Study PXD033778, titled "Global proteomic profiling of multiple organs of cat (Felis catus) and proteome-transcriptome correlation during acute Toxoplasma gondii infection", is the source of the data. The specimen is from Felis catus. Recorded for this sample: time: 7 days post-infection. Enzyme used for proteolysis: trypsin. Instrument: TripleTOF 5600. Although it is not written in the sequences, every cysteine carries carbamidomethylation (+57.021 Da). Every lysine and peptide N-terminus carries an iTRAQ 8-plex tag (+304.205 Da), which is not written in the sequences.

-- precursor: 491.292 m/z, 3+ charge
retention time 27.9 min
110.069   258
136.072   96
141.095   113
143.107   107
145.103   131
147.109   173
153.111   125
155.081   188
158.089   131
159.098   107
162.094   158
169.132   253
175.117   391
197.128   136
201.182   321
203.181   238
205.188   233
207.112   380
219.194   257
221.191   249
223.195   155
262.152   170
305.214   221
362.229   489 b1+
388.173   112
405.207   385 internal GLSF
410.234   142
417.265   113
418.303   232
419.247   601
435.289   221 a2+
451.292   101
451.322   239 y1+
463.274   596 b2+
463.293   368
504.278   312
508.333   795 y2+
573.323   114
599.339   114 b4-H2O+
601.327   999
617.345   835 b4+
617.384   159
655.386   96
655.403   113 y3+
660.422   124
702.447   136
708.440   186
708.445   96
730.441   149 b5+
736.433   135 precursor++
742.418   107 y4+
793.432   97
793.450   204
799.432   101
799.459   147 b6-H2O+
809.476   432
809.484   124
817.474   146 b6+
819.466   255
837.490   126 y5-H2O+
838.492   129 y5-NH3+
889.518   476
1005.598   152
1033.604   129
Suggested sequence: GTPGLSFGK
How sure: 99%
Modifications: only the fixed ones
Chemical formula: C53[13C]14H110N16[15N]2O18
Monoisotopic mass: 1470.8656 Da
Matched intensity: 31%
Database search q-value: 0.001
Source protein: Acyl-CoA dehydrogenase family member 8 (ACAD8, A0ABI7XAX1)
Species: Felis catus
Neutral mass: 1470.854 Da